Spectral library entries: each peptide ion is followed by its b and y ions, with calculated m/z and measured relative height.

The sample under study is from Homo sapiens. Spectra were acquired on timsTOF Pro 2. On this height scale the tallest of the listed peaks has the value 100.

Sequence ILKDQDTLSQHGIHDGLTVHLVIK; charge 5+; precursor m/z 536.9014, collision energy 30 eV
227.175 : 100 [b2]
472.349 : 84 [y4]
609.408 : 73 [y5]
616.362 : 71 [y11^2+]
701.414 : 57 [y13^2+]
708.477 : 81 [y6]
809.524 : 25 [y7]
814.430 : 83 [b7]
877.489 : 70 [y16^2+]
1094.657 : 69 [y10]

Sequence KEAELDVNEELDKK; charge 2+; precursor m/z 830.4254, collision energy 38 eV
275.208 : 69 [y2]
390.235 : 100 [y3]
458.225 : 62 [b4]
632.361 : 66 [y5]
785.404 : 66 [b7]
875.447 : 65 [y7]
974.515 : 36 [y8]
1028.490 : 34 [b9]
1089.542 : 50 [y9]
1157.532 : 22 [b10]
1202.626 : 75 [y10]
1385.643 : 18 [b12]
1402.706 : 69 [y12]
1513.738 : 32 [b13]
1531.749 : 16 [y13]

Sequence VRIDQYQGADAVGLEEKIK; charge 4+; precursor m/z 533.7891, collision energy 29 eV
256.177 : 41 [b2]
260.197 : 22 [y2]
369.261 : 62 [b3]
452.238 : 57 [b7^2+]
458.279 : 44 [y8^2+]
480.749 : 43 [b8^2+]
484.288 : 67 [b4]
493.798 : 63 [y9^2+]
517.334 : 56 [y4]
551.311 : 40 [y10^2+]
609.299 : 60 [b11^2+]
612.346 : 76 [b5]
615.340 : 70 [y12^2+]
646.377 : 57 [y5]
679.370 : 54 [y13^2+]
743.886 : 62 [b14^2+]
759.461 : 18 [y6]
760.901 : 53 [y14^2+]
775.410 : 100 [b6]
816.483 : 68 [y7]
903.468 : 35 [b7]
915.551 : 5 [y8]
986.588 : 24 [y9]
1101.615 : 33 [y10]
1146.554 : 44 [b10]
1229.674 : 24 [y12]

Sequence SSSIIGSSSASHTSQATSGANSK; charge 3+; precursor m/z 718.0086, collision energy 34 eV
262.103 : 38 [b3]
375.187 : 57 [b4]
476.246 : 29 [y5]
488.271 : 30 [b5]
563.278 : 26 [y6]
673.818 : 12 [y14^2+]
717.334 : 30 [y15^2+]
735.363 : 15 [y8]
760.850 : 27 [y16^2+]
804.366 : 43 [y17^2+]
832.877 : 100 [y18^2+]
863.422 : 14 [y9]
889.419 : 55 [y19^2+]
945.961 : 22 [y20^2+]
950.454 : 21 [y10]
989.477 : 28 [y21^2+]
1003.456 : 26 [b22^2+]
1032.993 : 26 [y22^2+]
1051.501 : 23 [y11]
1289.597 : 19 [b14]
1433.661 : 10 [y15]

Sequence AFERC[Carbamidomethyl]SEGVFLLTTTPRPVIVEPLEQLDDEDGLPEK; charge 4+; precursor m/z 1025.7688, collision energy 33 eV
276.155 : 58 [y2]
373.208 : 100 [y3]
486.292 : 18 [y4]
543.314 : 42 [y5]
592.264 : 90 [b10^2+]
629.794 : 47 [y11^2+]
648.806 : 60 [b11^2+]
658.341 : 40 [y6]
694.315 : 37 [y12^2+]
705.348 : 32 [b12^2+]
755.872 : 54 [b13^2+]
787.383 : 50 [y7]
799.383 : 61 [y14^2+]
806.395 : 49 [b14^2+]
856.919 : 69 [b15^2+]
863.905 : 43 [y15^2+]
902.410 : 13 [y8]
969.981 : 24 [y17^2+]
1017.437 : 59 [y9]
1130.521 : 27 [y10]
1138.099 : 42 [b20^2+]
1187.633 : 54 [b21^2+]
1194.618 : 43 [y21^2+]
1252.154 : 53 [b22^2+]
1258.580 : 31 [y11]
1387.622 : 15 [y12]
1409.688 : 10 [b12]
1510.736 : 22 [b13]

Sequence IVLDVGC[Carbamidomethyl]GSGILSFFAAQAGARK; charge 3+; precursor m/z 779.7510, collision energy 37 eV
213.160 : 43 [b2]
326.244 : 55 [b3]
431.272 : 41 [y4]
441.271 : 100 [b4]
460.259 : 46 [y9^2+]
502.310 : 15 [y5]
533.793 : 37 [y10^2+]
540.339 : 53 [b5]
577.309 : 41 [y11^2+]
597.361 : 4 [b6]
630.368 : 36 [y6]
633.851 : 28 [y12^2+]
690.393 : 62 [y13^2+]
701.405 : 29 [y7]
718.904 : 63 [y14^2+]
757.391 : 31 [b7]
762.420 : 33 [y15^2+]
772.442 : 25 [y8]
790.931 : 45 [y16^2+]
870.946 : 31 [y17^2+]
899.457 : 97 [y18^2+]
901.445 : 45 [b9]
919.511 : 56 [y9]
948.991 : 39 [y19^2+]
958.466 : 28 [b10]
1006.505 : 65 [y20^2+]
1063.047 : 70 [y21^2+]
1066.579 : 35 [y10]
1071.550 : 13 [b11]
1112.581 : 15 [y22^2+]
1153.611 : 39 [y11]
1266.695 : 31 [y12]
1271.666 : 4 [b13]
1565.803 : 19 [b15]
1580.854 : 15 [y16]